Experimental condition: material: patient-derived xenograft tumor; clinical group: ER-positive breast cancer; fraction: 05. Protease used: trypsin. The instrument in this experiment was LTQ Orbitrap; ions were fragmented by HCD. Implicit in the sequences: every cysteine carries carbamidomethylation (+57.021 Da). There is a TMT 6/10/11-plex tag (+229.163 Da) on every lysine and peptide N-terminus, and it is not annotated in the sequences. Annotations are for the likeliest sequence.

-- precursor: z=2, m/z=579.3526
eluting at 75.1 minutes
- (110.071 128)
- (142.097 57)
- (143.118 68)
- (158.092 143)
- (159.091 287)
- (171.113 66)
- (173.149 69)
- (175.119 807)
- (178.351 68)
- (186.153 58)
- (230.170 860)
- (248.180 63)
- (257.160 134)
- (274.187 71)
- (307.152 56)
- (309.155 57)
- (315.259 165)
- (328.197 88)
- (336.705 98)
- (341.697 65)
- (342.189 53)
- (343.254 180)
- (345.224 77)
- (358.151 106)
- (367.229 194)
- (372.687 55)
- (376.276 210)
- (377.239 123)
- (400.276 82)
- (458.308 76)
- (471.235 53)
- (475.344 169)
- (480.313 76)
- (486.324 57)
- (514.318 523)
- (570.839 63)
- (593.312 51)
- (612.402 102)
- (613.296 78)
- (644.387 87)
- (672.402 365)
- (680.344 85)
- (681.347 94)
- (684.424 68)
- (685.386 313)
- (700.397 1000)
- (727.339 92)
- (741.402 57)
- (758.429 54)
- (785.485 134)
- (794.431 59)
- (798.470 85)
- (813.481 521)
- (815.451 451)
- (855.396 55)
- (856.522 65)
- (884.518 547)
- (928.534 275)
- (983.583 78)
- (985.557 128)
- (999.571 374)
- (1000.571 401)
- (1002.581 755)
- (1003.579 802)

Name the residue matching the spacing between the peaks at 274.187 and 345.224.
A gap of 71.037 fits alanine (A), residue mass 71.037.

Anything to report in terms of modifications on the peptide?
Nope.

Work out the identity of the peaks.
143.118 -> internal AV-CO; 158.092 -> y1-NH3; 159.091 -> W immonium; 171.113 -> internal AV; 175.119 -> y1; 230.170 -> cleaved tag; 257.160 -> y2-NH3; 274.187 -> y2; 315.259 -> a1; 328.197 -> y3-NH3; 343.254 -> b1; 345.224 -> y3; 358.151 -> internal GNW; 400.276 -> b2; 458.308 -> y4; 471.235 -> internal GNWL; 486.324 -> a3; 514.318 -> b3; 570.839 -> p-NH3 2+; 644.387 -> y5; 672.402 -> a4; 700.397 -> b4; 741.402 -> y6-NH3; 758.429 -> y6; 785.485 -> a5; 813.481 -> b5; 815.451 -> y7; 856.522 -> a6; 884.518 -> b6; 983.583 -> b7

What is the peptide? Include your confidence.
LGNWLAVR (prob. 0.99)

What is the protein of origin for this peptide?
Tight junction protein 2 (TJP2, Q9UDY2, Homo sapiens), residues 642 to 649.